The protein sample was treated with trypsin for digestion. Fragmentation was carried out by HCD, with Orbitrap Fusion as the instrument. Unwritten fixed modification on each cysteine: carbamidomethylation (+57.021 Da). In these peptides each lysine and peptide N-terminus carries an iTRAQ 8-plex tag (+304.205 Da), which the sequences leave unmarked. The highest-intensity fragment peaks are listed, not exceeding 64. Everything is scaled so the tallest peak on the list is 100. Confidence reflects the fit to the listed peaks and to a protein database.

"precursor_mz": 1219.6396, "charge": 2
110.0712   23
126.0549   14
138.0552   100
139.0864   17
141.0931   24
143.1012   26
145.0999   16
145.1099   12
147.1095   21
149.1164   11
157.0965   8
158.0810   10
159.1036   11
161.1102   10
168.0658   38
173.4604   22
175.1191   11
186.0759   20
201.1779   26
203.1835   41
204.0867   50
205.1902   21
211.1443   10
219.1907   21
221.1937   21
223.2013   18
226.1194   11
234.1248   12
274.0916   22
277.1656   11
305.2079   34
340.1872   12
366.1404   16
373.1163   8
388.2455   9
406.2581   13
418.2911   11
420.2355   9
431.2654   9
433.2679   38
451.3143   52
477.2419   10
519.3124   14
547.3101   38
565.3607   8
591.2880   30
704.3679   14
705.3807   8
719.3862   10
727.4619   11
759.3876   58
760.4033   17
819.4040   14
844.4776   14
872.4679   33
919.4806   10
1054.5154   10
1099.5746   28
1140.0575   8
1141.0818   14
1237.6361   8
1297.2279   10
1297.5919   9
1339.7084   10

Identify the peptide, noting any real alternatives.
{"QNPDIPQLEPCDYLK": "99%"}

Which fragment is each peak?
759.3876 b4, 451.3143 y1, 433.2679 b1, 547.3101 b2, 305.2079 cleaved tag, 872.4679 b5, 1099.5746 y6, 844.4776 a5, 519.3124 a2, 340.1872 int LEP, 727.4619 y3, 1339.7084 b9, 373.1163 int PCD

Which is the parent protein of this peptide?
Peroxisomal bifunctional enzyme (EHHADH, A0A8D1PFI4), residues 693 to 707 (not unique: other genes encoding it, 2).

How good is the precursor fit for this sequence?
Against the calculated m/z of 1219.6459, the error is -5.2 ppm.

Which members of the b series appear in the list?
b1, b2, b4, b5 and b9.